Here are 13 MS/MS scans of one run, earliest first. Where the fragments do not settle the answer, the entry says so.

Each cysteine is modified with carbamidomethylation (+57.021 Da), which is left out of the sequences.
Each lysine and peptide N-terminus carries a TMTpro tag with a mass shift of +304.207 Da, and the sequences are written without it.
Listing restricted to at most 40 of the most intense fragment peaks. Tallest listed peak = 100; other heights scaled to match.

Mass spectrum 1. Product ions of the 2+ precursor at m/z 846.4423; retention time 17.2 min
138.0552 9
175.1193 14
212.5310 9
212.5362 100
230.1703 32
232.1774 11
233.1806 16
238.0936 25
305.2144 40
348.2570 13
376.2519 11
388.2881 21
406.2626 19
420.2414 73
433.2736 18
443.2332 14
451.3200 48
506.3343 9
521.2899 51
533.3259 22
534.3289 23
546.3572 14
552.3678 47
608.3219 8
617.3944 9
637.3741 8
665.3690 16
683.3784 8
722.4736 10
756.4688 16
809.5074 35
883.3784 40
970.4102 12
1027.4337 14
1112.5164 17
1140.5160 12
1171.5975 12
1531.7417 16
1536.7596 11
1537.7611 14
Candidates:
1) TDSCDSGITK: 99%
Bonds covered: 8 of 9
Order not shown by the fragments: C4-D5
Peaks accounted for: 305.2144 (intact tag), 406.2626 (b(1)+), 451.3200 (y(1)+), 521.2899 (b(2)+), 552.3678 (y(2)+), 608.3219 (b(3)+), 722.4736 (y(4)+), 809.5074 (y(5)+), 883.3784 (b(5)+), 970.4102 (b(6)+), 1027.4337 (b(7)+), 1112.5164 (a(8)+), 1140.5160 (b(8)+), 1171.5975 (y(8)+)

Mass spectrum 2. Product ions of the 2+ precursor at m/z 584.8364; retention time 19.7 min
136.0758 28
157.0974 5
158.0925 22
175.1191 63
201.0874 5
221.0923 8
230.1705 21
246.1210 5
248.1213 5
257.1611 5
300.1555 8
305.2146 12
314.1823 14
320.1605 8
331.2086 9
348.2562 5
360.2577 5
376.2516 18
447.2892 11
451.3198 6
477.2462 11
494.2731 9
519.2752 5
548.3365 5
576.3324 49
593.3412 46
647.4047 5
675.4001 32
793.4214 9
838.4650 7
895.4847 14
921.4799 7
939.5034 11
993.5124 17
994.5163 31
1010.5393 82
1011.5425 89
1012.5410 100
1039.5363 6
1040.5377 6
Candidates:
1) AAEVYGVR: 99%
Bonds covered: 7 of 7
Order not shown by the fragments: none
Peaks accounted for: 136.0758 (imm. Y), 157.0974 (int(GV)), 158.0925 (y(1)-NH3+), 175.1191 (y(1)+), 201.0874 (int(AE)), 221.0923 (int(YG)), 257.1611 (y(2)-NH3+), 300.1555 (int(AEV)), 305.2146 (intact tag), 314.1823 (y(3)-NH3+), 320.1605 (int(VYG)), 331.2086 (y(3)+), 348.2562 (a(1)+), 376.2516 (b(1)+), 447.2892 (b(2)+), 477.2462 (y(4)-NH3+), 494.2731 (y(4)+), 548.3365 (a(3)+), 576.3324 (b(3)+), 593.3412 (y(5)+), 647.4047 (a(4)+), 675.4001 (b(4)+), 793.4214 (y(7)+), 838.4650 (b(5)+), 895.4847 (b(6)+)

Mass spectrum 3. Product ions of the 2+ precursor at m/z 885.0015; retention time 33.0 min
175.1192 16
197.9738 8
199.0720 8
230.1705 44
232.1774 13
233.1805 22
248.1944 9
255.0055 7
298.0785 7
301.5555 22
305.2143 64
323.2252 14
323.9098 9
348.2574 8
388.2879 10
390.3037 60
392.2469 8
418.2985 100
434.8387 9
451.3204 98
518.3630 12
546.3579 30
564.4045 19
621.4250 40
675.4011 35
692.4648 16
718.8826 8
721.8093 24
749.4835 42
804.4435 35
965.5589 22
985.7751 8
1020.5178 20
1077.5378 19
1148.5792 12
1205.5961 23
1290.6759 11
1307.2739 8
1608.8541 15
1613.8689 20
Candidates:
1) IQEESEGAGLK: 99%
Bonds covered: 9 of 10
Order not shown by the fragments: S5-E6
Peaks accounted for: 305.2143 (intact tag), 390.3037 (a(1)+), 418.2985 (b(1)+), 451.3204 (y(1)+), 518.3630 (a(2)+), 546.3579 (b(2)+), 564.4045 (y(2)+), 621.4250 (y(3)+), 675.4011 (b(3)+), 692.4648 (y(4)+), 749.4835 (y(5)+), 804.4435 (b(4)+), 965.5589 (y(7)+), 1020.5178 (b(6)+), 1077.5378 (b(7)+), 1148.5792 (b(8)+), 1205.5961 (b(9)+)

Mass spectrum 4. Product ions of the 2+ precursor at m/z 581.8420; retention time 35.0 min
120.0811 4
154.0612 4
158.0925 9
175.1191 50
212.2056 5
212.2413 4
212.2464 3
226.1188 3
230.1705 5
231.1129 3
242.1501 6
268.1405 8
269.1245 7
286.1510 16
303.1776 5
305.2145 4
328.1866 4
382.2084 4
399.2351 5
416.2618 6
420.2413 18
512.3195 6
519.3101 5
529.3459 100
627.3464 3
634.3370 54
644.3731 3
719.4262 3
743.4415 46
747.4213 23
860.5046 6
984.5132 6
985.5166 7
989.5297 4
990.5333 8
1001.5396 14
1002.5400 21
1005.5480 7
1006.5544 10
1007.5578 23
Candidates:
1) DVDLLQR: 99%
Bonds covered: 6 of 6
Order not shown by the fragments: none
Peaks accounted for: 158.0925 (y(1)-NH3+), 175.1191 (y(1)+), 242.1501 (int(LQ)), 286.1510 (y(2)-NH3+), 303.1776 (y(2)+), 305.2145 (intact tag), 328.1866 (int(VDL)), 399.2351 (y(3)-NH3+), 416.2618 (y(3)+), 420.2413 (b(1)+), 512.3195 (y(4)-NH3+), 519.3101 (b(2)+), 529.3459 (y(4)+), 627.3464 (y(5)-NH3+), 634.3370 (b(3)+), 644.3731 (y(5)+), 719.4262 (a(4)+), 743.4415 (y(6)+), 747.4213 (b(4)+), 860.5046 (b(5)+)

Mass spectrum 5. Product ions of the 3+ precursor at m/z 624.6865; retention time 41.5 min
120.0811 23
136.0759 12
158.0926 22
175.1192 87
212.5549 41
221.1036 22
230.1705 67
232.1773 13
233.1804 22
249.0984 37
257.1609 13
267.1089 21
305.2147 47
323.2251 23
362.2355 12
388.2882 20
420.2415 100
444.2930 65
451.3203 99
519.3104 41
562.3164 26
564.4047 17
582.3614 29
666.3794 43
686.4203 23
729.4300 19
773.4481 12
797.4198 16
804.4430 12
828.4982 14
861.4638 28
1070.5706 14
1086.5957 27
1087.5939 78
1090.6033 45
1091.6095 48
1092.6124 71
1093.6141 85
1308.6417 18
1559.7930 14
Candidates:
1) RISEMEEELK: 35%
Peaks accounted for: 305.2147 (intact tag), 451.3203 (y(1)+), 564.4047 (y(2)+), 773.4481 (b(4)-NH3+), 1308.6417 (b(8)+)

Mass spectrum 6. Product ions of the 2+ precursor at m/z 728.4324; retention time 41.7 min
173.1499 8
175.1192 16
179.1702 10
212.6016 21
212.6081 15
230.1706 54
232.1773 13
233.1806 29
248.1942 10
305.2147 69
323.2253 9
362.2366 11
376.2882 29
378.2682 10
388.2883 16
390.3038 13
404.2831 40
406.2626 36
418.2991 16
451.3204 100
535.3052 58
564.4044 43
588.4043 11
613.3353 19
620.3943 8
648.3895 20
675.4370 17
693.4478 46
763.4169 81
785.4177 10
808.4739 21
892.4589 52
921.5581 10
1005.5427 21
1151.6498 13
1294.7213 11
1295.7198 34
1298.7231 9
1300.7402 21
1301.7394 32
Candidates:
1) TELDELK: 98%
Bonds covered: 6 of 6
Order not shown by the fragments: none
Peaks accounted for: 305.2147 (intact tag), 378.2682 (a(1)+), 406.2626 (b(1)+), 451.3204 (y(1)+), 535.3052 (b(2)+), 564.4044 (y(2)+), 620.3943 (a(3)+), 648.3895 (b(3)+), 675.4370 (y(3)-H2O+), 693.4478 (y(3)+), 763.4169 (b(4)+), 808.4739 (y(4)+), 892.4589 (b(5)+), 921.5581 (y(5)+), 1005.5427 (b(6)+)

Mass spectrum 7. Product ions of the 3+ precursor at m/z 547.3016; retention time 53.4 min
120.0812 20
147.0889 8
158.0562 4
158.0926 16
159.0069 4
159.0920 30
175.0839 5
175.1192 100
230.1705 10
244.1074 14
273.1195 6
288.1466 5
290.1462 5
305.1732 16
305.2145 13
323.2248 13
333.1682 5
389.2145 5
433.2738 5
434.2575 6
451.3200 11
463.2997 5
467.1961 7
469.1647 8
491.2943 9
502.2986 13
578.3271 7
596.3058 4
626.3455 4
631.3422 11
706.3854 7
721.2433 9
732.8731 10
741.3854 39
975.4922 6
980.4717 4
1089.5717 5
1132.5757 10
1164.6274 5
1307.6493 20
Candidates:
1) WSQFRELVDR: 99%
Bonds covered: 8 of 9
Order not shown by the fragments: F4-R5
Peaks accounted for: 120.0812 (imm. F), 158.0926 (y(1)-NH3+), 159.0920 (imm. W), 175.1192 (y(1)+), 273.1195 (y(2)-NH3+), 290.1462 (y(2)+), 305.2145 (intact tag), 389.2145 (y(3)+), 463.2997 (a(1)+), 491.2943 (b(1)+), 502.2986 (y(4)+), 578.3271 (b(2)+), 626.3455 (b(7)++), 631.3422 (y(5)+), 706.3854 (b(3)+), 1132.5757 (y(9)-NH3+)

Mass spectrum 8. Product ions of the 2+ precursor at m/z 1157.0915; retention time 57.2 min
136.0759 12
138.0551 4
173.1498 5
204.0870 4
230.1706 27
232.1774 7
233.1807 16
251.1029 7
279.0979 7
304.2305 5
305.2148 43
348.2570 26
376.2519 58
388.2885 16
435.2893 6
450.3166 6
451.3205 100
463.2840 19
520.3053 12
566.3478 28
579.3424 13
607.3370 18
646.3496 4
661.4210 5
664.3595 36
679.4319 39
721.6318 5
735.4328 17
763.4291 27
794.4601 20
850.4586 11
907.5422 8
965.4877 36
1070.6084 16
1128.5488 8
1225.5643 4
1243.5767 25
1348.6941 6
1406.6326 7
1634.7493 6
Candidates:
1) ASGSGVSDYDYLDLDK: 99%
Bonds covered: 15 of 15
Order not shown by the fragments: none
Peaks accounted for: 136.0759 (imm. Y), 251.1029 (int(DY-CO)), 279.0979 (int(DY)), 305.2148 (intact tag), 348.2570 (a(1)+), 376.2519 (b(1)+), 435.2893 (a(2)+), 451.3205 (y(1)+), 463.2840 (b(2)+), 520.3053 (b(3)+), 566.3478 (y(2)+), 579.3424 (a(4)+), 607.3370 (b(4)+), 646.3496 (b(5)-H2O+), 661.4210 (y(3)-H2O+), 664.3595 (b(5)+), 679.4319 (y(3)+), 735.4328 (a(6)+), 763.4291 (b(6)+), 794.4601 (y(4)+), 850.4586 (b(7)+), 907.5422 (y(5)+), 965.4877 (b(8)+), 1070.6084 (y(6)+), 1128.5488 (b(9)+), 1225.5643 (b(10)-H2O+), 1243.5767 (b(10)+), 1348.6941 (y(8)+), 1406.6326 (b(11)+), 1634.7493 (b(13)+)

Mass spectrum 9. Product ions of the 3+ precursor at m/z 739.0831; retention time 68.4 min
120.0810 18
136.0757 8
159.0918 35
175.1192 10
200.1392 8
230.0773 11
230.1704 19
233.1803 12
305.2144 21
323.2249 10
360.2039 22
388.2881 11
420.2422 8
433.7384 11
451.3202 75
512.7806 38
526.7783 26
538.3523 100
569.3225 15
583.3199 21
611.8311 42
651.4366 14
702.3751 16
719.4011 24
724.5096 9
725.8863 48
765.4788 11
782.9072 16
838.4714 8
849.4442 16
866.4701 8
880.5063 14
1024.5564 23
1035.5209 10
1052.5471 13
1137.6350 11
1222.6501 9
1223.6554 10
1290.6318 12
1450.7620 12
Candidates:
1) REEFWLGLDNLSK: 99%
Bonds covered: 10 of 12
Order not shown by the fragments: R1-E3
Peaks accounted for: 120.0810 (imm. F), 159.0918 (imm. W), 230.0773 (int(DN)), 305.2144 (intact tag), 360.2039 (b(3)++), 433.7384 (b(4)++), 451.3202 (y(1)+), 526.7783 (b(5)++), 538.3523 (y(2)+), 583.3199 (b(6)++), 611.8311 (b(7)++), 651.4366 (y(3)+), 702.3751 (b(3)-NH3+), 719.4011 (b(3)+), 725.8863 (b(9)++), 765.4788 (y(4)+), 782.9072 (b(10)++), 838.4714 (a(4)+), 849.4442 (b(4)-NH3+), 866.4701 (b(4)+), 880.5063 (y(5)+), 1024.5564 (a(5)+), 1035.5209 (b(5)-NH3+), 1052.5471 (b(5)+), 1222.6501 (b(7)+), 1223.6554 (b(7)+ M+1), 1450.7620 (b(9)+)

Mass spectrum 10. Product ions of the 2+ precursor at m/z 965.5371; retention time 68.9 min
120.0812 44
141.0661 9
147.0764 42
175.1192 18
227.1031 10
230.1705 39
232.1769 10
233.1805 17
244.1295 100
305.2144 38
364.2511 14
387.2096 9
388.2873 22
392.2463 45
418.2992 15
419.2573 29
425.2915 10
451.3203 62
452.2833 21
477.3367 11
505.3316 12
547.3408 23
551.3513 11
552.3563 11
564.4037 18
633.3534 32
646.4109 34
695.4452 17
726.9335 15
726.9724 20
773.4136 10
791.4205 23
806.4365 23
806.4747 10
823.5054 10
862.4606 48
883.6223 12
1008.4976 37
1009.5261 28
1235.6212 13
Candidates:
1) SLWDSDVQMLK: 98%
Bonds covered: 8 of 10
Order not shown by the fragments: W3-D4, S5-D6
Peaks accounted for: 305.2144 (intact tag), 364.2511 (a(1)+), 392.2463 (b(1)+), 451.3203 (y(1)+), 477.3367 (a(2)+), 505.3316 (b(2)+), 564.4037 (y(2)+), 695.4452 (y(3)+), 806.4365 (b(4)+), 806.4747 (y(4)-NH3+), 823.5054 (y(4)+), 1008.4976 (b(6)+), 1235.6212 (b(8)+)
Likely co-fragmented peptide: NVDGTAFVIFGVQDEDKK [z=3] - 633.3534 (b(3)+), 791.4205 (b(5)+), 862.4606 (b(6)+), 883.6223 (y(2)+), 1009.5261 (b(7)+)

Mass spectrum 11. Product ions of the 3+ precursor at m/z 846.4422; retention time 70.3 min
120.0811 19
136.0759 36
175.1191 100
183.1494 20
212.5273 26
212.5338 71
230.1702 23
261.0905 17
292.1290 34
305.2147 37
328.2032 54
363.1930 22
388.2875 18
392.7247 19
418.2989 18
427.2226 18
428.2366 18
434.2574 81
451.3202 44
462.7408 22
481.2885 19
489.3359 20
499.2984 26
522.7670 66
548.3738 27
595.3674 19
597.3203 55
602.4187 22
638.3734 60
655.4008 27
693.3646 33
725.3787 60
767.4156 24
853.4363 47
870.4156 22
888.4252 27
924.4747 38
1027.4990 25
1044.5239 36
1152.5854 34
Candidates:
1) EYQQALDILDMEEPINRR: 99%
Bonds covered: 10 of 17
Order not shown by the fragments: L6-D7, I8-D10, M11-E12, P14-R17
Peaks accounted for: 136.0759 (imm. Y), 175.1191 (y(1)+), 261.0905 (int(ME)), 292.1290 (int(YQ)), 305.2147 (intact tag), 328.2032 (y(5)++), 392.7247 (y(6)++), 428.2366 (y(3)-NH3+), 434.2574 (b(1)+), 481.2885 (int(PINR)), 522.7670 (y(8)++), 597.3203 (b(2)+), 638.3734 (y(5)-NH3+), 655.4008 (y(5)+), 693.3646 (y(11)++), 725.3787 (b(3)+), 767.4156 (y(6)-NH3+), 853.4363 (b(4)+), 924.4747 (b(5)+), 1027.4990 (y(8)-NH3+), 1044.5239 (y(8)+), 1152.5854 (b(7)+)

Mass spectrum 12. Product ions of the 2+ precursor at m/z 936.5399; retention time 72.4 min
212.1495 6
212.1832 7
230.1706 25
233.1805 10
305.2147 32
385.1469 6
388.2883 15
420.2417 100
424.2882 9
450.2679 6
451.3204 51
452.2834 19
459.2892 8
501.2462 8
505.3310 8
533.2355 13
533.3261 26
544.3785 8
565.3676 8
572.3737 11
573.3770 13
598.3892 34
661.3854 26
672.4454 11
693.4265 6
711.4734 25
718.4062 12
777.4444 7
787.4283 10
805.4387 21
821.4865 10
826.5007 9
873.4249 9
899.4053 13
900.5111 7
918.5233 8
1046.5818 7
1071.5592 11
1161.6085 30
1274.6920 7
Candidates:
1) DIQGSLQDIFK: 99%
Bonds covered: 10 of 10
Order not shown by the fragments: none
Peaks accounted for: 305.2147 (intact tag), 420.2417 (b(1)+), 451.3204 (y(1)+), 505.3310 (a(2)+), 533.3261 (b(2)+), 598.3892 (y(2)+), 661.3854 (b(3)+), 711.4734 (y(3)+), 718.4062 (b(4)+), 777.4444 (a(5)+), 787.4283 (b(5)-H2O+), 805.4387 (b(5)+), 826.5007 (y(4)+), 900.5111 (b(6)-H2O+), 918.5233 (b(6)+), 1046.5818 (b(7)+), 1161.6085 (b(8)+), 1274.6920 (b(9)+)

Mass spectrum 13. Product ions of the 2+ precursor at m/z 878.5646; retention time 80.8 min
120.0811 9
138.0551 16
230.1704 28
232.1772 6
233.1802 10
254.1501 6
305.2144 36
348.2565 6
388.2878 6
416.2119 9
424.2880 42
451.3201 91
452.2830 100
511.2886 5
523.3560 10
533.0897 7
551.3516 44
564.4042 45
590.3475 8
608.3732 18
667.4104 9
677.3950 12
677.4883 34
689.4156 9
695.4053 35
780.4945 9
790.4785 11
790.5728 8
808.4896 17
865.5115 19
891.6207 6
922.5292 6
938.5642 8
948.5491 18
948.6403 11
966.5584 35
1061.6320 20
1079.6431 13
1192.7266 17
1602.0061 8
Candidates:
1) FVGSLGTIIIK: 99%
Bonds covered: 10 of 10
Order not shown by the fragments: none
Peaks accounted for: 120.0811 (imm. F), 305.2144 (intact tag), 424.2880 (a(1)+), 451.3201 (y(1)+), 452.2830 (b(1)+), 523.3560 (a(2)+), 551.3516 (b(2)+), 564.4042 (y(2)+), 608.3732 (b(3)+), 667.4104 (a(4)+), 677.3950 (b(4)-H2O+), 677.4883 (y(3)+), 695.4053 (b(4)+), 780.4945 (a(5)+), 790.4785 (b(5)-H2O+), 790.5728 (y(4)+), 808.4896 (b(5)+), 865.5115 (b(6)+), 891.6207 (y(5)+), 938.5642 (a(7)+), 948.5491 (b(7)-H2O+), 948.6403 (y(6)+), 966.5584 (b(7)+), 1061.6320 (b(8)-H2O+), 1079.6431 (b(8)+), 1192.7266 (b(9)+)

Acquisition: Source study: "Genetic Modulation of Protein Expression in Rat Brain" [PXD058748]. Source species: Rattus norvegicus. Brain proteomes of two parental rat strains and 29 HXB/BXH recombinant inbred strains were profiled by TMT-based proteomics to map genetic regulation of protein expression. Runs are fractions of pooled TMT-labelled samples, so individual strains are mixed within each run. Conditions of this sample: material: whole brain. Digest: trypsin. MS instrument: Orbitrap Fusion | fragmentation: HCD.